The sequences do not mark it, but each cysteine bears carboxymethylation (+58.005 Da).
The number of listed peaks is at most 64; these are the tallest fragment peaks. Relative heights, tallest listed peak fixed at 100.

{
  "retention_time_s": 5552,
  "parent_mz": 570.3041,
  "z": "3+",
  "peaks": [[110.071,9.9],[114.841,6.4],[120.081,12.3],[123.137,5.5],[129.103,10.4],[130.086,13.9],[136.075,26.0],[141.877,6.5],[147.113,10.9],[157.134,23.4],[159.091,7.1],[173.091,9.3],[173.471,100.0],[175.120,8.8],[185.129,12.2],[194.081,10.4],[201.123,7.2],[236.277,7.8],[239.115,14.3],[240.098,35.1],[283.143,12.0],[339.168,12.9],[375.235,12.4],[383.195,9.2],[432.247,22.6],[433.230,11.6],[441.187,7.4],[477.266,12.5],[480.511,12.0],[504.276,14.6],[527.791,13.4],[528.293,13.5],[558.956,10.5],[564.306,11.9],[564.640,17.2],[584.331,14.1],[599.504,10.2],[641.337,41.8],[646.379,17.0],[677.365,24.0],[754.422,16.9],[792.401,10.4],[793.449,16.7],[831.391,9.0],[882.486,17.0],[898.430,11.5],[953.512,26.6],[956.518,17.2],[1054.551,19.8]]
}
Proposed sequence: QQVADLTAQLHELSR (very high, 99%)
Molecular formula: C72H121N23O25 | Mass error: +0.0 ppm | Explained intensity: 45% | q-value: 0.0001 | Protein's organism: Homo sapiens | Measured neutral mass: 1707.890 Da | Residues whose order the peaks leave open: Q1-V3, A4-D5, L13-S14
What each peak is: H immonium (110.071), y1 (175.120), LS internal (201.123), b2-H2O (239.115), b2-NH3 (240.098), b3-NH3 (339.168), y3 (375.235), y7-NH3 2+ (433.230), y8 2+ (477.266), y4 (504.276), y9 2+ (527.791), y9 2+ iso1 (528.293), prec-H2O 3+ (564.306), prec-NH3 3+ (564.640), y10 2+ (584.331), y5 (641.337), y12 2+ (677.365), y6 (754.422), y7 (882.486), y8 (953.512), y9 (1054.551)

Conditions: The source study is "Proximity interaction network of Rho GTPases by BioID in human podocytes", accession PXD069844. The sample material stems from Homo sapiens. Sample details: material: immortalized podocytes, streptavidin pulldown. Proteolytic enzyme: trypsin. Data acquired on Orbitrap Fusion.